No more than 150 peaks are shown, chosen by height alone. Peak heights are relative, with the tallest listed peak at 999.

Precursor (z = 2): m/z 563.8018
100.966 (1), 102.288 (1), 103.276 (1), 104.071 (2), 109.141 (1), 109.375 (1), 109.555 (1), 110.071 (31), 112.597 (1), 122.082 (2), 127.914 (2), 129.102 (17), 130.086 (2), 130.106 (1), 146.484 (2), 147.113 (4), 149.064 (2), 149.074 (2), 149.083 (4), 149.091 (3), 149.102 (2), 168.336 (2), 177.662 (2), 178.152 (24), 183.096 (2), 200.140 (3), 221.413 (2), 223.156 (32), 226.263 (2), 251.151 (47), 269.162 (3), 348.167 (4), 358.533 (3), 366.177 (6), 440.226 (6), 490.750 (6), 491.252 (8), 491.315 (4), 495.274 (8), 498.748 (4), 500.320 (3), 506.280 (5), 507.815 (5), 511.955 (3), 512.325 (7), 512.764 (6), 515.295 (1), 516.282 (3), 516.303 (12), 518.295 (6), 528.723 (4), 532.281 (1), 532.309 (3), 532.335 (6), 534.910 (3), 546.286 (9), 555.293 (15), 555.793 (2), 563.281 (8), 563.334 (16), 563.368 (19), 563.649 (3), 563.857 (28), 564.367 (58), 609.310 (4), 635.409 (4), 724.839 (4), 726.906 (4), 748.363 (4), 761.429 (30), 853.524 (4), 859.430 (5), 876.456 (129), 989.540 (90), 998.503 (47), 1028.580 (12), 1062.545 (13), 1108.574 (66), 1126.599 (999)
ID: HLDRSKNEK
P(correct): 0.90
Alternative assignments: none found
Modified residues: none
Theoretical neutral mass: 1125.5891 Da
Explained intensity: 76%
Bond coverage: 5 of 8
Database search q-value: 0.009
From protein: PCNA-interacting partner (PARPBP, Q9NWS1)
Protein positions: 486-494
Assigned peaks: 110.071 is immonium H, 129.102 is y1-H2O, 130.086 is y1-NH3, 130.106 is y1-H2O 13C, 147.113 is y1, 223.156 is a2, 251.151 is b2, 348.167 is b3-H2O, 366.177 is b3, 490.750 is b8++, 495.274 is y8++, 518.295 is y4, 555.293 is precursor-NH3++, 555.793 is precursor-NH3++ 13C, 609.310 is b5, 761.429 is y6, 859.430 is y7-NH3, 876.456 is y7, 989.540 is y8, 1126.599 is precursor

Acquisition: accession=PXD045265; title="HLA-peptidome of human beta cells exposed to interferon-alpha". Species: Homo sapiens. Protease digestion: not performed. Mass spectrometer used: Q Exactive HF.